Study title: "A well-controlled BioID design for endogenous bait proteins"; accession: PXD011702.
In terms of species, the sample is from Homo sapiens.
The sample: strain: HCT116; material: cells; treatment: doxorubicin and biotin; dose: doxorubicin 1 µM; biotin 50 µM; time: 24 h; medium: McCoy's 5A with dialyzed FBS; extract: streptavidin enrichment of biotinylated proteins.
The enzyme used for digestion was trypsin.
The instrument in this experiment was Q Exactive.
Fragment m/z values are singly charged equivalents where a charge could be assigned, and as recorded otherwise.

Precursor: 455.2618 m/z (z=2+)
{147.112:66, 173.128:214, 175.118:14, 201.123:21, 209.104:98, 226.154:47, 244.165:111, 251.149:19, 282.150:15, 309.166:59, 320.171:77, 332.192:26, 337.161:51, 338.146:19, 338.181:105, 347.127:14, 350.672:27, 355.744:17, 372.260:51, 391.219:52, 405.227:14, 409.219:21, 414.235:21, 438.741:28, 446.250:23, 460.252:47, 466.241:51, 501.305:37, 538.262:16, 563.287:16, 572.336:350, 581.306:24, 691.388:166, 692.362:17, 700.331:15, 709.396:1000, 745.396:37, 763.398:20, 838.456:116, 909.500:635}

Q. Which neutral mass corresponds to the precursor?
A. First m/z − 1.00728, then × 2: 908.509 Da.

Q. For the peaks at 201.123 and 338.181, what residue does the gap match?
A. The distance between the peaks is 137.058, which fits the residue mass of histidine (H), 137.059.

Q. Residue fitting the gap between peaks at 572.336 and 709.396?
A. A difference of 137.060 is observed; it matches histidine (H), residue mass 137.059.

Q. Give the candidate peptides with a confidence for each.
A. SIHAEKPK
Confidence: high

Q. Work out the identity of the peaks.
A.
147.11,y1
173.13,a2
201.12,b2
209.10,HA internal
226.15,y2-H2O
244.17,y2
251.15,IH internal
320.17,b3-H2O
338.15,HAE internal
338.18,b3
372.26,y3
409.22,b4
446.25,precursor-H2O(2+)
466.24,HAEK internal
501.31,y4
538.26,b5
572.34,y5
691.39,y6-H2O
692.36,y6-NH3
709.40,y6
745.40,b7-H2O
763.40,b7

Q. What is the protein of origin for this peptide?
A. Tight junction protein 1 (TJP1, Q07157), residues 1594 to 1601.